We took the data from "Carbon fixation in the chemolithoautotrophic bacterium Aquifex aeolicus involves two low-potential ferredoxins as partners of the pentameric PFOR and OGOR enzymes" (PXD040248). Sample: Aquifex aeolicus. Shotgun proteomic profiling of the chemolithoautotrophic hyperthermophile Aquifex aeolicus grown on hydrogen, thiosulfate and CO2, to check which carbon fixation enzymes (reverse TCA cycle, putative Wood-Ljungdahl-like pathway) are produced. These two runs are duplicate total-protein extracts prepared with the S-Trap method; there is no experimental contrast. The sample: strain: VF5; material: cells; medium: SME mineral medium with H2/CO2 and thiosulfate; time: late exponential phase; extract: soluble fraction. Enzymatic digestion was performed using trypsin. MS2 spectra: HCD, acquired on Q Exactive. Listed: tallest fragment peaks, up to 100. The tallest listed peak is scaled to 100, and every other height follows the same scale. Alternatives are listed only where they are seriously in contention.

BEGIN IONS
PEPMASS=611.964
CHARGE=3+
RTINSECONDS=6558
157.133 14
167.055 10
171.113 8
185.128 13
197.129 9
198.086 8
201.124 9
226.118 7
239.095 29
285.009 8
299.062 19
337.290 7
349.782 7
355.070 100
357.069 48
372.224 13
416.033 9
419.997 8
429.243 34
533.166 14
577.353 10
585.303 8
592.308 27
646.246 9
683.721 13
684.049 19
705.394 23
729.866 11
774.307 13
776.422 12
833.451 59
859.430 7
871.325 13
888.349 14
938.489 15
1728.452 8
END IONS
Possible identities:
1. AGEC[Carbamidomethyl]DLQNLGAIYGPQK (0.99)
Mods: carbamidomethylation on C4; Monoisotopic mass: 1832.8727 Da; Matched intensity: 36%; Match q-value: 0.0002; Protein: NADH dehydrogenase I chain G (nuoG, O66748); Organism: Aquifex aeolicus; Measured neutral mass: 1832.870 Da
Interpreted peaks: y8 833.451, y4 429.243, y5 592.308, y6 705.394, b8 888.349, b5 533.166, b8-NH3 871.325, b7 774.307, y3 372.224, y7 776.422, b6 646.246